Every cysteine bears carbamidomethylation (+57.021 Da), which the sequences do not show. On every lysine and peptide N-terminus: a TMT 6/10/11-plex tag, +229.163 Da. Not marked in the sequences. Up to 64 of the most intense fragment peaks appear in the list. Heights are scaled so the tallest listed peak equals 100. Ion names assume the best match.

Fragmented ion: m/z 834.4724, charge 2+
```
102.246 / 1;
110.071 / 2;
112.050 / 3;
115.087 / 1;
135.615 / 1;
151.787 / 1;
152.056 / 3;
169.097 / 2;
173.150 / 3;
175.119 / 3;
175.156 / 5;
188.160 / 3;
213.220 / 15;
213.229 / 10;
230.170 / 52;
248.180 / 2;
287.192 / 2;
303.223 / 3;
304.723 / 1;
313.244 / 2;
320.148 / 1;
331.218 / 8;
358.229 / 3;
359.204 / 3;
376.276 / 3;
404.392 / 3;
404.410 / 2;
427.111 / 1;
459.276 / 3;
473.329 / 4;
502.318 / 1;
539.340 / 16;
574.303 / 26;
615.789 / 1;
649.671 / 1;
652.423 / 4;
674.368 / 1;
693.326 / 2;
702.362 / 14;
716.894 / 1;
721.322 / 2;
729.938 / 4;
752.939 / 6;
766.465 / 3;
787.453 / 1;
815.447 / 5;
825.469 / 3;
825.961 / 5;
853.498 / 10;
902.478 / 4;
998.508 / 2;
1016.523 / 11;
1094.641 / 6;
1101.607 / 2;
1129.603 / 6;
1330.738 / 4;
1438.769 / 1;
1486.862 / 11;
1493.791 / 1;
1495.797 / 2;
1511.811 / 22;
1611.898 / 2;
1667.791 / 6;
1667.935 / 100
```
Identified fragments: 376.276 = y1 +K | 539.340 = y2 +Y | 766.465 = y5 +GVA | 853.498 = y6 +S | 1094.641 = y8 +LQ | 574.303 = b3 +SQE | 815.447 = b5 +LQ | 902.478 = b6 +S | 1129.603 = b9 +GVA | 787.453 = a5 | 1101.607 = a9 | 825.469 = parent-H2O²⁺ | 825.961 = parent-NH3²⁺ | 1667.935 = parent | 230.170 = cleaved tag
Peptide: SQELQSGVAYK
Certainty: 95%
Next best: nothing close
Mods: only the fixed ones
Elemental formula: C68[13C]8H124N16[15N]2O23
Monoisotopic mass: 1666.9296 Da
Precursor mass error: +0.4 ppm
Intensity explained: 56%
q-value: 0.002
From protein: Nebulin-related-anchoring protein (NRAP, Q86VF7)
Species: Homo sapiens
Neutral mass: 1666.930 Da
Residues whose order the peaks leave open: S1-E3, L4-Q5, G7-A9

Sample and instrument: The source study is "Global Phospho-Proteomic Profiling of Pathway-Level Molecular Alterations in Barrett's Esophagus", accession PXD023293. Organism(s): Homo sapiens. Experimental condition: material: esophageal biopsy; multiplexed: Barrett's esophagus, paired adjacent normal and non-Barrett's control biopsies. The protein sample was treated with trypsin for digestion. The instrument was Q Exactive HF-X. These are deconvoluted peaks, so an ion of higher charge, the precursor included, can appear at its 1+ m/z.